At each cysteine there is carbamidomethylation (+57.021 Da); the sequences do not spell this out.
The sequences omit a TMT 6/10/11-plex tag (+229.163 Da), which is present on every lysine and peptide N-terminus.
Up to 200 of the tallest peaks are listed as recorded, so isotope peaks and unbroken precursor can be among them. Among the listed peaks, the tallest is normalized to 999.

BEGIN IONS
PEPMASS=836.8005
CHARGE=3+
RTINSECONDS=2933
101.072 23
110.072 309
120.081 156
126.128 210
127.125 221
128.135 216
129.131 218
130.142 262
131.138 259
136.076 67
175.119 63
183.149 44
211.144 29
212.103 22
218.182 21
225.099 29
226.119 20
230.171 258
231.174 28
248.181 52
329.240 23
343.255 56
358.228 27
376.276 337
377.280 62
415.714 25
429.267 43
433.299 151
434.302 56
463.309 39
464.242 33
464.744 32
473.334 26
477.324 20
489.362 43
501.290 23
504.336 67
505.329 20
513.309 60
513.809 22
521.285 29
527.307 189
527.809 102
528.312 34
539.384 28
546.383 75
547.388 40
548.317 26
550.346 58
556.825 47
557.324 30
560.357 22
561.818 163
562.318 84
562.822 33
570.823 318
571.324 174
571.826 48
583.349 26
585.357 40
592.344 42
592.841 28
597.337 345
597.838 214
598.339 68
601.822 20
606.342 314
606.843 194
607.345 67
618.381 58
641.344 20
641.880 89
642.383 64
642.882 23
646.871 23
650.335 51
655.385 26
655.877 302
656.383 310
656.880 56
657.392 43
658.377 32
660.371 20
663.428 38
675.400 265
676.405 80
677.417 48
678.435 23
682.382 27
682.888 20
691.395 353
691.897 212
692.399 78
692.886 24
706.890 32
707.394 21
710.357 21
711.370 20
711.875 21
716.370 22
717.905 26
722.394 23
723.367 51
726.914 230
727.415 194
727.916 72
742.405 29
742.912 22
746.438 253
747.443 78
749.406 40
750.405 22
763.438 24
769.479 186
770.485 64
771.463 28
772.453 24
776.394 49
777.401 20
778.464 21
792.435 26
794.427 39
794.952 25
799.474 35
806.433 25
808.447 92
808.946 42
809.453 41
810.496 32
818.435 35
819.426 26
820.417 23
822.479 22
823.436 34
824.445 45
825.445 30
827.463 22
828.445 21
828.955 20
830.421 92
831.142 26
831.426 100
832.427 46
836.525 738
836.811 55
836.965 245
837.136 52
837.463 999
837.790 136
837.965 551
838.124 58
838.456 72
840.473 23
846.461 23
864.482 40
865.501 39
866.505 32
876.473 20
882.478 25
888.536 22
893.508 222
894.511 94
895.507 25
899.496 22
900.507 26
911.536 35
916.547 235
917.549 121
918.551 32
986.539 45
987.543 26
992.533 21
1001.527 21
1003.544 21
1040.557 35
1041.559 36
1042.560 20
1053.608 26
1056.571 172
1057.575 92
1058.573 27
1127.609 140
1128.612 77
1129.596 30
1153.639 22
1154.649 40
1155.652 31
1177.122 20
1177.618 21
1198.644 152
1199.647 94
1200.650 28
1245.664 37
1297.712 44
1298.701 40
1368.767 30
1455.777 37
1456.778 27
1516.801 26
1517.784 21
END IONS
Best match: NQLALFHSAVAAYFAGNQK
Confidence in the match: near certain, 99%
Chemical formula: C110[13C]8H180N28[15N]2O30 | Error: +4.2 ppm | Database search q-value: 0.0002 | Protein: Arfaptin-1 (Arfip1, Q9JHU5) | Location: 321-339 | Observed mass: 2507.380 Da | Order not fixed by the main ion series: Q2-L3, A4-L5
Annotated peaks:
- 376.276: y1
- 504.336: y2
- 618.381: y3
- 675.400: y4
- 746.438: y5
- 893.508: y6
- 1056.571: y7
- 1127.609: y8
- 1198.644: y9
- 1297.712: y10
- 1455.777: y12
- 722.394: y18+++
- 585.357: b3
- 769.479: b5
- 916.547: b6
- 1053.608: b7
- 527.307: b7++
- 570.823: b8++
- 606.342: b9++
- 655.877: b10++
- 691.395: b11++
- 726.914: b12++
- 808.447: b13++
- 657.392: y4-H2O
- 658.377: y4-NH3
- 876.473: y6-NH3
- 561.818: b8-H2O++
- 597.337: b9-H2O++
- 646.871: b10-H2O++
- 717.905: b12-H2O++
- 225.099: internal HS
- 101.072: immonium Q
- 110.072: immonium H
- 120.081: immonium F
- 136.076: immonium Y
- 230.171: intact tag
- 126.128: reporter
- 127.125: reporter
- 128.135: reporter
- 129.131: reporter
- 130.142: reporter
- 131.138: reporter
- 231.174: intact tag isotope
- 377.280: y1 isotope
- 527.809: b7++ isotope
- 528.312: b7++ 2nd isotope
- 562.318: b8-H2O++ isotope
- 562.822: b8-H2O++ 2nd isotope
- 571.324: b8++ isotope
- 571.826: b8++ 2nd isotope
- 597.838: b9-H2O++ isotope
- 598.339: b9-H2O++ 2nd isotope
- 606.843: b9++ isotope
- 607.345: b9++ 2nd isotope
- 656.383: b10++ isotope
- 656.880: b10++ 2nd isotope
- 676.405: y4 isotope
- 691.897: b11++ isotope
- 692.399: b11++ 2nd isotope
- 727.415: b12++ isotope
- 727.916: b12++ 2nd isotope
- 747.443: y5 isotope
- 770.485: b5 isotope
- 808.946: b13++ isotope
- 809.453: b13++ 2nd isotope
- 894.511: y6 isotope
- 895.507: y6 2nd isotope
- 917.549: b6 isotope
- 918.551: b6 2nd isotope
- 1057.575: y7 isotope
- 1058.573: y7 2nd isotope
- 1128.612: y8 isotope
- 1199.647: y9 isotope
- 1200.650: y9 2nd isotope
- 1456.778: y12 isotope

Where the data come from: In terms of species, the sample is from Rattus norvegicus. Experimental condition: material: adenohypophysis; multiplexed conditions: negative control and GnRH (gonadorelin) treated. Digestion was done with trypsin. Peptides were fragmented with HCD and the spectra were recorded on Q Exactive HF.